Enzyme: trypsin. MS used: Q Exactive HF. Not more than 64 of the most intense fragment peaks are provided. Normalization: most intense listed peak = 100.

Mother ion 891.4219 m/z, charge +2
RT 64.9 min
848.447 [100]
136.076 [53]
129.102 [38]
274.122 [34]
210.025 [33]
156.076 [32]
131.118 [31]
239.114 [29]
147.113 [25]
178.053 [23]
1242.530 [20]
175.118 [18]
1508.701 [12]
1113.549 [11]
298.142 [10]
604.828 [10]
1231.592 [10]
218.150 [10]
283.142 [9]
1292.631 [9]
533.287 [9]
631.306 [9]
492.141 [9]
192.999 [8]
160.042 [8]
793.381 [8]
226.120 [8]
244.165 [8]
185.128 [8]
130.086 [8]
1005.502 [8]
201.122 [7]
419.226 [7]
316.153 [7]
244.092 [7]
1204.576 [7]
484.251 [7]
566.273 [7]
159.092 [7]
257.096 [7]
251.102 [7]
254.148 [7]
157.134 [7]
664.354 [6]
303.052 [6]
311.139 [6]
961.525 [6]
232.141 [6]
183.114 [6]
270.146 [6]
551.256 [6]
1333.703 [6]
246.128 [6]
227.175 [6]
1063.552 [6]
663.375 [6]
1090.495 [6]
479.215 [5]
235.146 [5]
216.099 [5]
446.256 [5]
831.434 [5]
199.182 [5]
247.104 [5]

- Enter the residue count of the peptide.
  A total of 16 residues.

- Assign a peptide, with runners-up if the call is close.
  LC(cam)SEDDTLPAFSVEAK (0.99)

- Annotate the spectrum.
  129.102	y1-H2O
130.086	y1-NH3
147.113	y1
201.122	y2-NH3
218.150	y2
246.128	a2
274.122	b2
446.256	y4
492.141	C(cam)SED internal
533.287	y5
631.306	PAFSVE internal
831.434	y8-NH3
848.447	y8
961.525	y9
1292.631	y12
1508.701	y14

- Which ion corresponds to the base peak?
  m/z 848.447 represents y8, namely the last 8 residues (PAFSVEAK), charge 1+.